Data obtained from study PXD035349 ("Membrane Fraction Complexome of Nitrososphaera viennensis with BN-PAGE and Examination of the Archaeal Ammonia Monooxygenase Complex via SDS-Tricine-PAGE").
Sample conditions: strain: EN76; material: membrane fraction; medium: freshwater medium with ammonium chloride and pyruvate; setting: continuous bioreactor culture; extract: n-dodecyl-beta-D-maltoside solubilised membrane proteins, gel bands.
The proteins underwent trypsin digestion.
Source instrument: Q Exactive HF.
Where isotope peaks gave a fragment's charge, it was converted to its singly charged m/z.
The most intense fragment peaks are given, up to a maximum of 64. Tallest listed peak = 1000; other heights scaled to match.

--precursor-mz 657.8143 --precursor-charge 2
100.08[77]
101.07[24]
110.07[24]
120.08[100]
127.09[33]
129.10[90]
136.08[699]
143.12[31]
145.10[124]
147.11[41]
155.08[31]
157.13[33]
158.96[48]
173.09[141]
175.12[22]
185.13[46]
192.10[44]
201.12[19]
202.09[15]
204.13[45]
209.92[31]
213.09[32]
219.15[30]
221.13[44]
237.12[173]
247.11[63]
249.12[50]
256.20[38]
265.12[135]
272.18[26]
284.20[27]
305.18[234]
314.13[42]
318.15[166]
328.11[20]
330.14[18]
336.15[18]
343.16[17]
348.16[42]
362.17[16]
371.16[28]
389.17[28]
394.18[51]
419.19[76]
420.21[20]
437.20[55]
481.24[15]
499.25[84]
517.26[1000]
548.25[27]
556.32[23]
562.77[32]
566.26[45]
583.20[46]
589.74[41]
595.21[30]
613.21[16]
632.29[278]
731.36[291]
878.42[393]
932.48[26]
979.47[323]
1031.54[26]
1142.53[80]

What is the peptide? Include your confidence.
ATYTFVDPDTGK (very strong)

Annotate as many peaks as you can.
| m/z | ion |
|---|---|
| 120.08 | Imm-F |
| 129.10 | y1-H2O |
| 136.08 | Imm-Y |
| 145.10 | a2 |
| 147.11 | y1 |
| 155.08 | b2-H2O |
| 173.09 | b2 |
| 204.13 | y2 |
| 213.09 | internal-DP |
| 221.13 | internal-TF-CO |
| 237.12 | internal-TY-CO |
| 247.11 | internal-TY-H2O |
| 249.12 | internal-TF |
| 265.12 | internal-TY |
| 305.18 | y3 |
| 314.13 | internal-PDT |
| 318.15 | b3-H2O |
| 328.11 | internal-DPD |
| 336.15 | b3 |
| 362.17 | internal-FVD |
| 371.16 | internal-PDTG |
| 419.19 | b4-H2O |
| 420.21 | y4 |
| 437.20 | b4 |
| 481.24 | y9-H2O++ |
| 499.25 | y5-H2O |
| 517.26 | y5 |
| 562.77 | y10-H2O++ |
| 566.26 | b5-H2O |
| 632.29 | y6 |
| 731.36 | y7 |
| 878.42 | y8 |
| 979.47 | y9 |
| 1142.53 | y10 |

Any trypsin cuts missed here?
No missed sites.